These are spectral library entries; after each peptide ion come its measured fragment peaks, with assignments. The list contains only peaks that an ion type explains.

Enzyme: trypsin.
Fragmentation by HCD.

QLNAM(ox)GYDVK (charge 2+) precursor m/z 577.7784
(913.413;42) (y8)
(891.368;19) (b8-H2O)
(849.413;45) (y8-CH4SO)
(799.374;40) (y7)
(735.365;17) (y7-CH4SO)
(728.320;17) (y6)
(664.331;19) (y6-CH4SO)
(581.296;67) (y5)
(568.769;16) (prec-H2O++)
(557.248;13) (b5-NH3)
(483.153;21) (int(M(ox)GYD))
(410.202;22) (b4-NH3)
(361.208;15) (y3)
(339.166;67) (b3-NH3)
(246.181;100) (y2)
(242.149;14) (b2)
(225.124;32) (b2-NH3)
(214.154;74) (a2)
(147.113;84) (y1)
Assignment confidence: 0.99

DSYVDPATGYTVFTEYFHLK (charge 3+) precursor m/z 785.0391
(1606.791;27) (y13 13C)
(1605.795;22) (y13)
(1505.752;36) (y12 13C)
(1504.756;36) (y12)
(1447.726;22) (y11)
(1284.659;56) (y10)
(1183.620;40) (y9)
(1084.547;78) (y8)
(937.478;41) (y7)
(887.943;33) (y15++ 13C)
(887.442;23) (y15++)
(878.445;16) (y15-H2O++)
(836.430;18) (y6)
(707.392;24) (y5)
(544.328;24) (y4)
(490.231;16) (int(PATGY))
(397.255;35) (y3)
(385.172;13) (int(DPAT))
(378.167;23) (int(YVD))
(366.130;54) (b3)
(348.119;100) (b3-H2O)
(284.124;34) (int(DPA))
(270.144;22) (int(PAT))
(263.140;17) (int(YV))
(251.150;18) (int(HL))
(235.144;33) (int(YV-CO))
(213.087;17) (int(DP))
(203.066;19) (b2)
(175.072;25) (a2)
(169.097;31) (int(PA))
(147.113;14) (y1)
(141.102;14) (int(PA-CO))
Assignment confidence: 0.99

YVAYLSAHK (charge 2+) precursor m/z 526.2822
(888.491;10) (y8)
(789.423;67) (y7)
(771.414;5) (y7-H2O)
(718.388;19) (y6)
(555.327;14) (y5)
(442.239;19) (y4)
(355.207;5) (y3)
(334.175;10) (b3)
(284.170;23) (y2)
(266.160;14) (y2-H2O)
(263.138;36) (b2)
(235.143;100) (a2)
(147.112;6) (y1)
Assignment confidence: 0.99

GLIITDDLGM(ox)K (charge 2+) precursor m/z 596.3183
(1021.527;8) (y9)
(957.525;19) (y9-CH4SO)
(908.439;73) (y8)
(844.442;90) (y8-CH4SO)
(795.355;100) (y7)
(731.355;99) (y7-CH4SO)
(694.309;23) (y6)
(630.312;22) (y6-CH4SO)
(579.284;17) (y5)
(515.284;13) (y5-CH4SO)
(464.255;26) (y4)
(445.194;16) (int(ITDD))
(400.256;23) (y4-CH4SO)
(351.169;32) (y3)
(332.110;8) (int(TDD))
(294.148;8) (y2)
(287.171;7) (y3-CH4SO)
(284.197;67) (b3)
(227.175;19) (int(LI))
(215.138;7) (int(IT))
(199.180;65) (int(LI-CO))
(187.144;6) (int(IT-CO))
(171.113;40) (b2)
(147.112;6) (y1)
(143.118;49) (a2)
Assignment confidence: 0.99

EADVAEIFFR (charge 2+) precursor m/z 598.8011
(1067.552;2) (y9)
(996.515;30) (y8)
(881.487;18) (y7)
(782.420;100) (y6)
(764.412;3) (y6-H2O)
(711.383;51) (y5)
(693.369;4) (y5-H2O)
(582.340;36) (y4)
(486.220;3) (b5)
(469.258;23) (y3)
(468.206;6) (b5-H2O)
(452.229;8) (y3-NH3)
(415.183;4) (b4)
(397.172;17) (b4-H2O)
(387.190;4) (a4)
(322.188;9) (y2)
(316.114;17) (b3)
(314.170;4) (int(AEI))
(305.160;8) (y2-NH3)
(300.156;3) (int(VAE))
(298.104;29) (b3-H2O)
(295.145;3) (int(FF))
(286.139;4) (int(ADV))
(267.150;3) (int(FF-CO))
(215.103;4) (int(DV))
(201.087;12) (b2)
(187.108;15) (int(DV-CO))
(187.071;1) (int(AD))
(183.077;16) (b2-H2O)
(175.119;14) (y1)
(173.092;20) (a2)
(171.113;3) (int(VA))
(158.093;1) (y1-NH3)
Assignment confidence: 0.99